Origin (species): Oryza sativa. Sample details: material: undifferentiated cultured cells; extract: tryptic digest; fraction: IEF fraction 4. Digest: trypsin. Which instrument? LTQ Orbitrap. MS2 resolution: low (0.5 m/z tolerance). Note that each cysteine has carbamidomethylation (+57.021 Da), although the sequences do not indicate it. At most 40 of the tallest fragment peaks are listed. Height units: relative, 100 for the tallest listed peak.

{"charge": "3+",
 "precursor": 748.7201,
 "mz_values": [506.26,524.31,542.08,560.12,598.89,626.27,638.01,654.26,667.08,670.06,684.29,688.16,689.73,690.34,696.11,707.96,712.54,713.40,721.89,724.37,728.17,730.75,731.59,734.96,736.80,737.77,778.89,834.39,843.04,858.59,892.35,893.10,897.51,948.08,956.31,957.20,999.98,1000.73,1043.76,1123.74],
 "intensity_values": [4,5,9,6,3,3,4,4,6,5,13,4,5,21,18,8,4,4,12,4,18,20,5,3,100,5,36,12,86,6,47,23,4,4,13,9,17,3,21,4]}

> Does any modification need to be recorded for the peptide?
None to report.

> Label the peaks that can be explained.
  654.26 y6
  897.51 y8 +QD
  1123.74 y10 +LI
  626.27 y11++ +Q
  707.96 y12++ +Y
  778.89 y14++ +AA
  843.04 y15++ +Q
  892.35 y16++ +V
  956.31 y17++ +Q
  999.98 y18++ +S
  1043.76 y19++ +S
  696.11 y19+++
  560.12 b6
  688.16 b7 +Q
  834.39 y15-NH3++ or y15-H2O++

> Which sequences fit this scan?
GTSSQVQAAYQLIQDSLAAHR, near certain

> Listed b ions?
b6 and b7.

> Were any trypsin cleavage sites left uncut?
No.

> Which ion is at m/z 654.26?
That's y6 at m/z 654.26, in other words the last 6 residues (SLAAHR), charge 1+.